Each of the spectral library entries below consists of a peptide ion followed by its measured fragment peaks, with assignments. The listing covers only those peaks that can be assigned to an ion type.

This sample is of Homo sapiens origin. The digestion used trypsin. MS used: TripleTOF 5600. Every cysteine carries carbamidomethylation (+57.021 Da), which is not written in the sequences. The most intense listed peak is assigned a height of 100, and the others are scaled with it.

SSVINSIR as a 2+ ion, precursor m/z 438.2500
86.097	5	L/I immonium
147.075	5	a2
157.059	1	b2-H2O
175.072	8	b2
175.117	4	y1
185.165	6	int. VI-CO
187.107	2	int. SV
213.159	5	int. VI
228.136	7	int. IN
256.129	31	b3-H2O
271.175	2	y2-NH3
274.139	11	b3
301.685	2	y5^2
351.224	4	y6^2
358.208	2	y3-NH3
375.237	10	y3
387.228	3	b4
414.234	1	int. SVIN
429.248	5	precursor-H2O^2
472.247	6	y4-NH3
489.279	78	y4
501.269	1	b5
584.348	1	y5-H2O
602.366	100	y5
684.396	1	y6-NH3
701.391	6	b7
701.433	45	y6
788.474	3	y7
Estimated confidence: 0.99